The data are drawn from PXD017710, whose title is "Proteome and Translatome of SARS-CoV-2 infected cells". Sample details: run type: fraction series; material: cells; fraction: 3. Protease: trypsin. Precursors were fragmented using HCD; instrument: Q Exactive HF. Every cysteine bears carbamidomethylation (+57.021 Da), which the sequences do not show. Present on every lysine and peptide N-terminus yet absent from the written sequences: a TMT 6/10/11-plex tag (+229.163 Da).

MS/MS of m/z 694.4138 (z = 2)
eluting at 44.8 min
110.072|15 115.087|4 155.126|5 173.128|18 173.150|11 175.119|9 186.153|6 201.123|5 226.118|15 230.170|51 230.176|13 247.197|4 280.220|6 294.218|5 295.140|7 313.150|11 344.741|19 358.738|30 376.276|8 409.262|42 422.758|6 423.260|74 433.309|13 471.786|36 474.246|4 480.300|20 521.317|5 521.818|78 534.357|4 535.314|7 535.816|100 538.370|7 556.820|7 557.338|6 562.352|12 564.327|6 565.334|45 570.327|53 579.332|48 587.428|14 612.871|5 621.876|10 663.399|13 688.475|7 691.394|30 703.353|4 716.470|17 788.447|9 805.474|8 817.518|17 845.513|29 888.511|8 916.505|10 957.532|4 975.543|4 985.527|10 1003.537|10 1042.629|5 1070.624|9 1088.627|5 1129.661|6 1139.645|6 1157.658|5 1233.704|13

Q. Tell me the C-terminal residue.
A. The residue is valine (V).

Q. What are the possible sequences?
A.
1. KEEPQSIV	95%

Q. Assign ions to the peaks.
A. 587.428 (b1); 716.470 (b2); 845.513 (b3); 471.786 (b4^2+); 1070.624 (b5); 535.816 (b5^2+); 1157.658 (b6); 579.332 (b6^2+); 1139.645 (b6-18); 570.327 (b6-18^2+); 688.475 (a2); 817.518 (a3); 1042.629 (a5); 1129.661 (a6); 295.140 (internal PQS-18); 313.150 (internal PQS); 230.170 (whole tag)

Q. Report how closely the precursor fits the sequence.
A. Calc. m/z 694.4135, error +0.4 ppm.

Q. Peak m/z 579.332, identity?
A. It is b6^2+ at m/z 579.332: the first 6 residues (KEEPQS), charge 2+.

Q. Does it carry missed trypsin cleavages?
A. Number missed: 1, directly after K1.